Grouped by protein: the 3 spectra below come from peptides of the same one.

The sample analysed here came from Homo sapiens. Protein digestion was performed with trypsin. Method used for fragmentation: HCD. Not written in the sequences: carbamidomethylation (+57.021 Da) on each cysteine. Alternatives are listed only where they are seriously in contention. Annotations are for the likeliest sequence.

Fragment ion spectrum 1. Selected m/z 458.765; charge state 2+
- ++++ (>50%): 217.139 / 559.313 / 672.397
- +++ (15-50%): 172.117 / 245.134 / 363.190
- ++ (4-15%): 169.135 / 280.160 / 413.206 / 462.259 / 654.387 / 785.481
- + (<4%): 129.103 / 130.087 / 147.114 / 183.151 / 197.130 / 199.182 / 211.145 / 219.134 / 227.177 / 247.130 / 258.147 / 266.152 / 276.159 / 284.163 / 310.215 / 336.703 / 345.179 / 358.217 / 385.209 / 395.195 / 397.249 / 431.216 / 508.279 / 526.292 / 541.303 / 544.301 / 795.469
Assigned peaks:
mz,ion
147.114,y1 +K
276.159,y2 +E
363.190,y3 +S
462.259,y4 +V
559.313,y5 +P
280.160,y5++
672.397,y6 +L
336.703,y6++
785.481,y7 +I
245.134,b2 +MI
358.217,b3 +L
129.103,y1-H2O
130.087,y1-NH3
258.147,y2-H2O
345.179,y3-H2O
541.303,y5-H2O
654.387,y6-H2O
217.139,a2
169.135,int. PV-CO
183.151,int. LP-CO
197.130,int. PV
199.182,int. IL-CO
211.145,int. LP
227.177,int. IL
266.152,int. PVS-H2O
284.163,int. PVS
310.215,int. LPV
397.249,int. LPVS
413.206,int. PVSE
Possible peptides: {"MILPVSEK": 0.99}

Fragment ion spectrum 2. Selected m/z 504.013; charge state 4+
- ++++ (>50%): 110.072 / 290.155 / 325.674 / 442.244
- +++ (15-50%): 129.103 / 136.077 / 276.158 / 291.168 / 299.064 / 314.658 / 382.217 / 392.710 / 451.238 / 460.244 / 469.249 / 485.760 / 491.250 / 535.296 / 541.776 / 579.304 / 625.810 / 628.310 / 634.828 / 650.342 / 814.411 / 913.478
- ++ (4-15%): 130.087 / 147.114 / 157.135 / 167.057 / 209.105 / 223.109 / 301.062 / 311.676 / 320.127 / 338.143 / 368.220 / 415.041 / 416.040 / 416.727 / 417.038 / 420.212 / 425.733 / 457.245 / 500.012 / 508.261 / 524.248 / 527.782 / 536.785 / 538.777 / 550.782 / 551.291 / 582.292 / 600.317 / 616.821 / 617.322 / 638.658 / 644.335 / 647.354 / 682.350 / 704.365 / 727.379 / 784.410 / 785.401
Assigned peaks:
mz,ion
147.114,y1 +K
291.168,y3 +SG
420.212,y4 +E
491.250,y5 +A
628.310,y6 +H
314.658,y6++
727.379,y7 +V
814.411,y8 +S
913.478,y9 +V
457.245,y9++
538.777,y10++ +Y
582.292,y11++ +S
625.810,y12++ +S
682.350,y13++ +L
442.244,b4
579.304,b5 +H
290.155,b5++
650.342,b6 +A
325.674,b6++
382.217,b7++ +L
425.733,b8++ +S
469.249,b9++ +S
550.782,b10++ +Y
600.317,b11++ +V
129.103,y1-H2O
130.087,y1-NH3
416.727,b8-H2O++
460.244,b9-H2O++
541.776,b10-H2O++
634.828,b12-H2O++
209.105,int. HA
110.072,imm. H
136.077,imm. Y
Possible peptides: {"RVGEHALSSYVSVHAESGK": 0.99}

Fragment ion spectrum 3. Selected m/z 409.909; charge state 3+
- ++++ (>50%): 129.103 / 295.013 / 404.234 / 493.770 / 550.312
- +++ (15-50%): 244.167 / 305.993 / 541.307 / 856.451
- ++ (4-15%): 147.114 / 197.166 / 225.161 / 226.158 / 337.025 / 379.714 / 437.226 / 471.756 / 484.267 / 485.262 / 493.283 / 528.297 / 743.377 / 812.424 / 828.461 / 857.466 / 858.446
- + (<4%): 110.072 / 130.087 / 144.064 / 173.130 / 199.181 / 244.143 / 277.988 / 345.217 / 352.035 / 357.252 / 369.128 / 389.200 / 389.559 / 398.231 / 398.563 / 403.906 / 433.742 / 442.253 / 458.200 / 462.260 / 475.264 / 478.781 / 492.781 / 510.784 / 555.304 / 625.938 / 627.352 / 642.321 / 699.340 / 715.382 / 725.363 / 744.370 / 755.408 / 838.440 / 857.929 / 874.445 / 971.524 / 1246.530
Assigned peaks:
mz,ion
147.114,y1 +K
244.167,y2 +P
345.217,y3 +T
379.714,y6++ +REQ
437.226,y7++ +D
493.770,y8++ +L
550.312,y9++ +L
442.253,b7++
492.781,b8++ +T
541.307,b9++ +P
129.103,y1-H2O
130.087,y1-NH3
226.158,y2-H2O
485.262,y8-NH3++
225.161,b2-NH3
433.742,b7-NH3++
484.267,b8-NH3++
403.906,precursor-H2O+++
404.234,precursor-NH3+++
Possible peptides: {"KLLDREQTPK": 0.99}

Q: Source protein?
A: Protocadherin alpha-12 (PCDHA12, Q9UN75).

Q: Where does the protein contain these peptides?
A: KLLDREQTPK (198-207), MILPVSEK (283-290), RVGEHALSSYVSVHAESGK (498-516).

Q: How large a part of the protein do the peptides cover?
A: Residues covered: 37; residues in the protein: 941; coverage: 4%.